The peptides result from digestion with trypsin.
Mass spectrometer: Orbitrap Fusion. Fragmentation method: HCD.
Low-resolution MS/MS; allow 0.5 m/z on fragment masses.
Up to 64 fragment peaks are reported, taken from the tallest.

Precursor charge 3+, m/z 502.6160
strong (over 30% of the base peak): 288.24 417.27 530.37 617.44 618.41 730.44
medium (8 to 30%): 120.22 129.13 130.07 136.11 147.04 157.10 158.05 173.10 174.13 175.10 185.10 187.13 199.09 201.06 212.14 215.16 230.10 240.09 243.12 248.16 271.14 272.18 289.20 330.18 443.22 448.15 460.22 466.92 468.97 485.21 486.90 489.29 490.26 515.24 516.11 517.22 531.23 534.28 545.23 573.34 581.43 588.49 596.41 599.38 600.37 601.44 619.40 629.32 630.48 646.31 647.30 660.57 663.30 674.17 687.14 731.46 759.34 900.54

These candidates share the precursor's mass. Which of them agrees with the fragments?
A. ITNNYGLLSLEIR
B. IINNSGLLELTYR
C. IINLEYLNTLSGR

Choice A, ITNNYGLLSLEIR. Matched b and y ions stand at 11 for A, 2 for B and 2 for C.

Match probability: 99%
Fragment matches: Y immonium 136.11; y_1-H2O 157.10; y_1 175.10; a_2 187.13; b_2 215.16; y_2-NH3 271.14; y_2 288.24; y_3 417.27; b_4 443.22; y_4 530.37; y_4 isotope 531.23; b_10^2 545.23; y_5-H2O 599.38; y_5 617.44; y_5 isotope 618.41; y_11^2 or b_6-NH3 646.31; b_6 663.30; y_6 730.44; y_6 isotope 731.46; y_8 900.54